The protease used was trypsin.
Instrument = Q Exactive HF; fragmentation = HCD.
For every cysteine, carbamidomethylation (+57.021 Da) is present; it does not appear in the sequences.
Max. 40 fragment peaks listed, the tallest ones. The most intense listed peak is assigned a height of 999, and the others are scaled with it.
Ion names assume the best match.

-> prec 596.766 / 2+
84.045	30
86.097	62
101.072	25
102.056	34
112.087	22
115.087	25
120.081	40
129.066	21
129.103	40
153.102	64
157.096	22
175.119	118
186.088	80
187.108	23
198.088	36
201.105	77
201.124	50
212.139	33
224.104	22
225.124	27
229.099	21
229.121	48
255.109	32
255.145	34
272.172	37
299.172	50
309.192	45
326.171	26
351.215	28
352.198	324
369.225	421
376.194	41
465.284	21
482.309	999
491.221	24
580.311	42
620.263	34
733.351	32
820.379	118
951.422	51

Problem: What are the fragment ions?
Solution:
175.12 → y1
376.19 → y3
491.22 → y4
620.26 → y5
733.35 → y6
820.38 → y7
951.42 → y8
224.10 → b3-H2O
84.05 → imm(E-H2O)
86.10 → imm(L/I)
102.06 → imm(E)
112.09 → imm(R-NH3)

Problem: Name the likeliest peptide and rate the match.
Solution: GSPMSLEDSNR
Conf.: firm, 99%

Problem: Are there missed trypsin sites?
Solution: No, none.

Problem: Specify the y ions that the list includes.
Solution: y1, y3, y4, y5, y6, y7 and y8.

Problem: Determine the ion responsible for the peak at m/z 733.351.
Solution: The ion observed at m/z 733.351 is y6. It represents the last 6 residues (LEDSNR), charge 1+.

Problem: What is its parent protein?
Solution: HECT-type E3 ubiquitin transferase (UBE3C, A0ABI7VQD5), residues 486 to 496.